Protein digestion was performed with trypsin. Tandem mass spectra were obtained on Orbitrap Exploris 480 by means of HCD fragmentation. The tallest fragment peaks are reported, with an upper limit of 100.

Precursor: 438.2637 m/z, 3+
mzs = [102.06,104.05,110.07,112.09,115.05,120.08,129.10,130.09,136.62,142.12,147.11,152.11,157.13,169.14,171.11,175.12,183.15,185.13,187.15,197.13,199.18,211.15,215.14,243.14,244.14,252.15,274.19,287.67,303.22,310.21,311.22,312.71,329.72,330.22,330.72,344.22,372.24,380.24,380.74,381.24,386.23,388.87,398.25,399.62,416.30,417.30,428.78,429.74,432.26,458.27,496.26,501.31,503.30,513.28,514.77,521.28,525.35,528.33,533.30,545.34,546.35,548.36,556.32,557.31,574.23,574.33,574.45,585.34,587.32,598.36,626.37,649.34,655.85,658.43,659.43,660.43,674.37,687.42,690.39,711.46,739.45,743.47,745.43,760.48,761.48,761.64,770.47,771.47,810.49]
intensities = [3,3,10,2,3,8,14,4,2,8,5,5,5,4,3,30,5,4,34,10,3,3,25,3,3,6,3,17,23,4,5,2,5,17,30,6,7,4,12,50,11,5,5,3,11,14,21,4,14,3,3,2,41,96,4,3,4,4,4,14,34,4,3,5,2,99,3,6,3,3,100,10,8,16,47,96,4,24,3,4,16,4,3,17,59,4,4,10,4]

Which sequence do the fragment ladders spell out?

A neutral mass of 1311.769 Da follows from the precursor at m/z 438.2637 with charge 3+.

The y ions, taken from the C-terminus, build up from water plus a proton (19.018):
y1 175.12: +156.10 = R
y2 303.22: +128.10 = K
y3 432.26: +129.04 = E
y4 503.30: +71.04 = A
y5 574.33: +71.03 = A
y6 687.42: +113.09 = L/I
Subtract the last y ion from the whole peptide (MH+): 625.36 = a gap of unknown composition

Stepping through the b ions from the N-terminus, beginning from a proton (1.007):
b? 398.25: +397.24 = a gap of unknown composition
b? 513.28: +115.03 = D
b? 626.37: +113.09 = L/I
b? 739.45: +113.08 = L/I
b? 810.49: +71.04 = A

What the steps support is <397.24>DLLAAEKR; they leave the rest open. Each L may be isoleucine.

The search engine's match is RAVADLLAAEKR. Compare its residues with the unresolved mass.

RAVA weighs 397.244, for the gap of 397.24.
The peptide's calculated mass is 1311.762 Da.

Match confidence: 0.99
Matched peaks: 175.12: y1 | 303.22: y2 | 152.11: y2^2 | 432.26: y3 | 503.30: y4 | 252.15: y4^2 | 574.33: y5 | 287.67: y5^2 | 687.42: y6 | 344.22: y6^2 | 458.27: y8^2 | 398.25: b4 | 513.28: b5 | 626.37: b6 | 739.45: b7 | 810.49: b8 | 556.32: y5-H2O | 557.31: y5-NH3 | 380.24: b4-H2O | 496.26: b5-NH3 | 711.46: a7 | 157.13: int. LA-CO | 171.11: int. AV | 185.13: int. LA | 102.06: imm E | 112.09: imm R-NH3